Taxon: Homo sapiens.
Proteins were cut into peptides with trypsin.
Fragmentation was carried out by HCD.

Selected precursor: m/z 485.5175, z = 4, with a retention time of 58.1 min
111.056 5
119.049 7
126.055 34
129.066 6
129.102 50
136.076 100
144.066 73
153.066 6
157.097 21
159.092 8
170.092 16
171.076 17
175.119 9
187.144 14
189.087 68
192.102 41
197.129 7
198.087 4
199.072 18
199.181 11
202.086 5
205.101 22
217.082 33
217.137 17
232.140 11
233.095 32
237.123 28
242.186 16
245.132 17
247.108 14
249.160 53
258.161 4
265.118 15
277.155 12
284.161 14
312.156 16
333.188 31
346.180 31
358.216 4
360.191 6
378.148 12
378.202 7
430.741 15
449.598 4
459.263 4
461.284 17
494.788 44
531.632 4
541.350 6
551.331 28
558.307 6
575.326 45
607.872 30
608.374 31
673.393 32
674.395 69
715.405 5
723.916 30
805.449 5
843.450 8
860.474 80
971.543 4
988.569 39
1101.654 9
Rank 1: DTLYTMLIKWVNKTGR
Reliability: almost certain
Alternative assignments: none
Modifications: none; Elemental formula: C88H143N23O24S; Calculated mass: 1938.0397 Da; Mass error: +0.6 ppm; Intensity explained: 75%; From protein: Tumor necrosis factor receptor superfamily member 10B (TNFRSF10B, O14763); Protein positions: 380-395; Observed mass: 1938.041 Da
Peak labels:
* 136.08 = Y immonium
* 159.09 = W immonium
* 175.12 = y1
* 189.09 = a2
* 199.07 = b2-H2O
* 205.10 = int. TM-CO
* 217.08 = b2
* 217.14 = int. ML-CO
* 232.14 = y2
* 233.10 = int. TM
* 237.12 = int. YT-CO
* 242.19 = int. IK
* 245.13 = int. ML
* 247.11 = int. YT-H2O
* 249.16 = int. LY-CO
* 265.12 = int. YT
* 277.16 = int. LY
* 312.16 = b3-H2O
* 333.19 = y3
* 346.18 = int. TML
* 358.22 = int. MLI
* 360.19 = int. TLY-H2O
* 378.20 = int. TLY
* 430.74 = y7²⁺
* 459.26 = int. TMLI
* 461.28 = y4
* 494.79 = y8²⁺
* 541.35 = int. LIKW
* 551.33 = y9²⁺
* 575.33 = y5
* 607.87 = y10²⁺
* 608.37 = y10²⁺ isotope
* 673.39 = y11²⁺
* 674.40 = y6
* 715.41 = y12-NH3²⁺
* 723.92 = y12²⁺
* 805.45 = y13²⁺
* 843.45 = y7-NH3
* 860.47 = y7
* 971.54 = y8-NH3
* 988.57 = y8
* 1101.65 = y9